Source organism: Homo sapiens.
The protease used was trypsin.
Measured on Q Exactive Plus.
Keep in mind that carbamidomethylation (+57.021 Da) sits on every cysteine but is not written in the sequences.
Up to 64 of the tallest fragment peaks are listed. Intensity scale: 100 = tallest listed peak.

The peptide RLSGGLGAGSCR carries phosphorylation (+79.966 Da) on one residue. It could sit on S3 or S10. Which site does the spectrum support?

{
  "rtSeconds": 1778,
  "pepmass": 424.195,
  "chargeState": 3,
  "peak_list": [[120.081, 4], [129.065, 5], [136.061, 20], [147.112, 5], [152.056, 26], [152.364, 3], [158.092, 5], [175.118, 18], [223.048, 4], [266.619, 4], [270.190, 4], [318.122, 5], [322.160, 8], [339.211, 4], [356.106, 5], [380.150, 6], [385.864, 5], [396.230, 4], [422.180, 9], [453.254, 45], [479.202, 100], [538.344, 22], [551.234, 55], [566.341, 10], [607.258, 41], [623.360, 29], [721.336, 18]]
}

Result: site S3, RLS[Phospho]GGLGAGSCR. y4 at 479.202, b5 at 551.234 and y6 at 607.258: consistent with S3, not with S10.

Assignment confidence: very strong
Ion assignments: int GA at 129.065, y1-17 at 158.092, y1 at 175.118, y5-18^2 at 266.619, b2 at 270.190, y2-17 at 318.122, b3-98 at 339.211, b4-98 at 396.230, y3 at 422.180, b5-98 at 453.254, y4 at 479.202, b5 at 551.234, b6-98 at 566.341, y6 at 607.258, b7-98 at 623.360, b7 at 721.336